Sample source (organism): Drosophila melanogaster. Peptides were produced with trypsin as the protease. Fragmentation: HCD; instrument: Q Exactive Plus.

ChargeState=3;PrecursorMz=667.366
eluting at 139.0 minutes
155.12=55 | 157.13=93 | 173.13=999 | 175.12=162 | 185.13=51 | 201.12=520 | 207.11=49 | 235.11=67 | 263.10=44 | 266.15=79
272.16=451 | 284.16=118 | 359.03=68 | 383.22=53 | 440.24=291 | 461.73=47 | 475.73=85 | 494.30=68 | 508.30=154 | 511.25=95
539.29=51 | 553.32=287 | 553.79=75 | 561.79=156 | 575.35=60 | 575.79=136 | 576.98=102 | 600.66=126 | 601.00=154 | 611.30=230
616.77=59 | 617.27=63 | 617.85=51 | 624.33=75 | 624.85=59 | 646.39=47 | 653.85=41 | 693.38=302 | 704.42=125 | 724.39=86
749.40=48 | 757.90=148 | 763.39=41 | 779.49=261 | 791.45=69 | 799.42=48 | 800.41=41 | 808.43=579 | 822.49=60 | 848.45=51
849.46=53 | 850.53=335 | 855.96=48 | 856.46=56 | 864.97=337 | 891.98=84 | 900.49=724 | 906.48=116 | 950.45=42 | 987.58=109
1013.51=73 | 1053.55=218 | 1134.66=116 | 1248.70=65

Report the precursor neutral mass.
By the relation M = (m/z − 1.00728) × 3, M is 1999.076 Da.

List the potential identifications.
SLALTEHNFHALLLGHAR
Estimated probability: 0.99
Not ruled out: none close

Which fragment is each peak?
175.12  y1
383.22  y3
440.24  y4
553.32  y5
779.49  y7
850.53  y8
987.58  y9
494.30  y9^2
1134.66  y10
1248.70  y11
624.85  y11^2
693.38  y12^2
757.90  y13^2
808.43  y14^2
864.97  y15^2
576.98  y15^3
900.49  y16^2
600.66  y16^3
201.12  b2
272.16  b3
1013.51  b9
575.79  b10^2
611.30  b11^2
724.39  b13^2
799.42  y14-18^2
855.96  y15-18^2
891.98  y16-17^2
173.13  a2
157.13  internal-LA-28
185.13  internal-LA
601.00  y16^3 iso1
856.46  y15-18^2 iso1